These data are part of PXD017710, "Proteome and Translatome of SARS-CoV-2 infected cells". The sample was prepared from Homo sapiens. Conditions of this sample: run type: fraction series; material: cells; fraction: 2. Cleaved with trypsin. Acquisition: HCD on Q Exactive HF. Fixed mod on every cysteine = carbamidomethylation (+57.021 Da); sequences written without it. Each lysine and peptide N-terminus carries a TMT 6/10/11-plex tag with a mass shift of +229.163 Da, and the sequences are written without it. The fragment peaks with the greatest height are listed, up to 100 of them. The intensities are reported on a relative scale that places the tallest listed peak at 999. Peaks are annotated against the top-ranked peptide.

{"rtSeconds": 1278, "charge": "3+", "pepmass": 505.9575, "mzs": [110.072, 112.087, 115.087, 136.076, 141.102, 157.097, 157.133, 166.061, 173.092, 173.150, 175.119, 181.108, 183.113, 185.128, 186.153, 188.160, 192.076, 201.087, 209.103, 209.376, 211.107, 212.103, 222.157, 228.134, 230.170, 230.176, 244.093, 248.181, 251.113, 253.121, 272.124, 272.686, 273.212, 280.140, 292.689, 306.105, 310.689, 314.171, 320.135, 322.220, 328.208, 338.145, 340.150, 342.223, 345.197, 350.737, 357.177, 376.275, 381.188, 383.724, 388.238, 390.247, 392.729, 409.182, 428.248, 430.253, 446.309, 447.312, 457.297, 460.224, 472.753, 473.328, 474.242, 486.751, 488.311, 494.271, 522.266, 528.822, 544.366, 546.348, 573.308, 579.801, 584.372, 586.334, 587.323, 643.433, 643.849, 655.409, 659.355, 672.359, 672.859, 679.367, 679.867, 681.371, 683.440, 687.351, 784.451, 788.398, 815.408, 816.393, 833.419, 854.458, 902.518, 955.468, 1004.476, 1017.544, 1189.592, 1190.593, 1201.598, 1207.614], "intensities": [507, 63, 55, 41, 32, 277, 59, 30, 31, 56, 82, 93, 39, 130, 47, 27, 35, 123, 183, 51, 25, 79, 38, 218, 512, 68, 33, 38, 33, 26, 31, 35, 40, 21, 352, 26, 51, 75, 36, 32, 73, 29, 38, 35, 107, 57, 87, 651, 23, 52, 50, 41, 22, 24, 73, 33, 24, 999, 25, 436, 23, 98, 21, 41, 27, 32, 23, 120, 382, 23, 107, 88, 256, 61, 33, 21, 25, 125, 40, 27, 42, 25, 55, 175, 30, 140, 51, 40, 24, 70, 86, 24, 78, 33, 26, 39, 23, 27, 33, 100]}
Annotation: 376.275 = y1, 447.312 = y2, 544.366 = y3, 272.686 = y3++, 350.737 = y4++, 528.822 = y7++, 586.334 = y8++, 345.197 = b1, 460.224 = b2, 573.308 = b3, 687.351 = b4, 816.393 = b5, 486.751 = b6++, 683.440 = y4-NH3, 342.223 = y4-NH3++, 955.468 = b6-NH3, 659.355 = a4, 788.398 = a5, 357.177 = int. LNE, 112.087 = Imm-R-NH3, 230.170 = whole tag
Candidate: DDLNERPAK, 99%
Modified residues: only the fixed ones; Formula: C59[13C]8H112N16[15N]2O21; Calculated mass: 1514.8459 Da; Matched intensity: 43%; Backbone bonds with an ion: 8 of 8; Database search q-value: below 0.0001; From protein: Transcriptional repressor NF-X1 (NFX1, Q12986); Organism: Homo sapiens